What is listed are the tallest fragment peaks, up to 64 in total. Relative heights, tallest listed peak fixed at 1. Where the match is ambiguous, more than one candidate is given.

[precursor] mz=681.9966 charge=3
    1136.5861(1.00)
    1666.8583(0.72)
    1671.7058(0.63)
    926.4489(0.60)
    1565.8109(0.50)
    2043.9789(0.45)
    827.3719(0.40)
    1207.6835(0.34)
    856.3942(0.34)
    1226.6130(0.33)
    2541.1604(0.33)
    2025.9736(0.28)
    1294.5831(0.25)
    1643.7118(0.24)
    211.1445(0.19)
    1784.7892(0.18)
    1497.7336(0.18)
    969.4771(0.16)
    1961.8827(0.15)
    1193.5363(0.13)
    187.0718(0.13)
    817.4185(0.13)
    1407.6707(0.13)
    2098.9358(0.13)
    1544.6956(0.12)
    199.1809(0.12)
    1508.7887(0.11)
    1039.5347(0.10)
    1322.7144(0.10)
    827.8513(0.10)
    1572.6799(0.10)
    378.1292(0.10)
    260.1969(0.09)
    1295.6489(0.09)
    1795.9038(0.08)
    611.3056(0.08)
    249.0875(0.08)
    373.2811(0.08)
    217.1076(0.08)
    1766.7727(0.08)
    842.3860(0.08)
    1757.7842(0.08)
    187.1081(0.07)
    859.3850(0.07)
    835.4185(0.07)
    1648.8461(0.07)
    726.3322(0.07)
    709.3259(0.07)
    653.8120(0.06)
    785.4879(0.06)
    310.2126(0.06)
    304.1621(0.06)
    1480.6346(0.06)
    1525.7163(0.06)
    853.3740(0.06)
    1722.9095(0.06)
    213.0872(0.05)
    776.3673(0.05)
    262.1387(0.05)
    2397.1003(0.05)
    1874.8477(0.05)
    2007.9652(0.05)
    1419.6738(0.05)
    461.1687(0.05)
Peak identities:
260.1969  y2+
373.2811  y3+
1207.6835  y10+
1322.7144  y11+
1508.7887  y12+
1565.8109  y13+
1666.8583  y14+
1795.9038  y15+
249.0875  b2+
378.1292  b3+
1671.7058  b14+
1784.7892  b15+
1648.8461  y14-H2O+
461.1687  b4-H2O+
827.8513  b14-NH3++
1766.7727  b15-H2O+
1643.7118  a14+
2043.9789  prec+
Top candidate: [Formyl]-YGETGWDHREPSLDIIK 0.85
Molecular formula: C91H134N24O30
Precursor mass error: -0.9 ppm
Intensity explained: 37%
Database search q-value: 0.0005

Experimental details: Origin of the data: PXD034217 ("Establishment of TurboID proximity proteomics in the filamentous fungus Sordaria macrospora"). The sample was taken from Sordaria macrospora. Sample conditions: material: mycelium; medium: Sordaria Westergaard's medium with 50 nM biotin and 40 mg/L arginine; time: 4 days growth; treatment: biotin boost 10 µM, 30 min; extract: biotin affinity purification (Strep-Tactin). The protease used was trypsin. MS used: Q Exactive HF. The peak lists were processed by MaxQuant, which moves fragments of known charge to their 1+ m/z.